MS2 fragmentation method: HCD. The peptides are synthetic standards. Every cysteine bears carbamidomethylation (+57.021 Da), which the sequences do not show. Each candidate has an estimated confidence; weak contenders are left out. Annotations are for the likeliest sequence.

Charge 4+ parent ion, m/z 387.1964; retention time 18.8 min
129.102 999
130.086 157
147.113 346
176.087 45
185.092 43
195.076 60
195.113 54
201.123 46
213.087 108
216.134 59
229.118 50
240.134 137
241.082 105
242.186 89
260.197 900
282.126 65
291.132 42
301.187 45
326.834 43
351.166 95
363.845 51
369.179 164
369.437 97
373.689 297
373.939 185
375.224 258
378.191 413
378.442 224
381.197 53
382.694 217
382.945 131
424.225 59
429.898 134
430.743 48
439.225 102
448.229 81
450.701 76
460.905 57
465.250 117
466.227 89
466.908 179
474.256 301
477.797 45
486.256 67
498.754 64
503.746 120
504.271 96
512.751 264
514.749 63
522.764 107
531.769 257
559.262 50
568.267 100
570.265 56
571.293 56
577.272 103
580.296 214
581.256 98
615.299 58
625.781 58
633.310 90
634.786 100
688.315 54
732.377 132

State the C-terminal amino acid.
That is lysine (K).

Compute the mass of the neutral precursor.
1544.756 Da, from (m/z − 1.00728) × 4.

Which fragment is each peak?
147.11 [y1 +K]; 260.20 [y2 +L]; 375.22 [y3 +D]; 504.27 [y4 +E]; 633.31 [y5 +E]; 732.38 [y6 +V]; 430.74 [y7²⁺ +K]; 474.26 [y8²⁺ +S]; 531.77 [y9²⁺ +D]; 580.30 [y10²⁺ +P]; 429.90 [y11³⁺ +K]; 129.10 [y1-H2O]; 130.09 [y1-NH3]; 242.19 [y2-H2O]; 486.26 [y4-H2O]; 615.30 [y5-H2O]; 465.25 [y8-H2O²⁺]; 522.76 [y9-H2O²⁺]; 571.29 [y10-H2O²⁺]; 241.08 [b2-H2O]; 369.18 [b3-H2O]; 185.09 [b3-H2O²⁺]; 466.23 [b4-H2O]; 581.26 [b5-H2O]; 291.13 [b5-H2O²⁺]; 448.23 [b8-H2O²⁺]; 512.75 [b9-H2O²⁺]; 577.27 [b10-H2O²⁺]; 634.79 [b11-H2O²⁺]; 382.69 [precursor-H2O⁴⁺]; 201.12 [int. VE-CO]; 213.09 [int. PD]; 216.13 [int. SK]; 229.12 [int. VE]; 382.95 [precursor-H2O⁴⁺+i]

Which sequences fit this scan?
EEKPDSKVEEDLK
Certainty: high
Not ruled out: n/a

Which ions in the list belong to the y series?
y1, y2, y3, y4, y5, y6, y7, y8, y9, y10 and y11.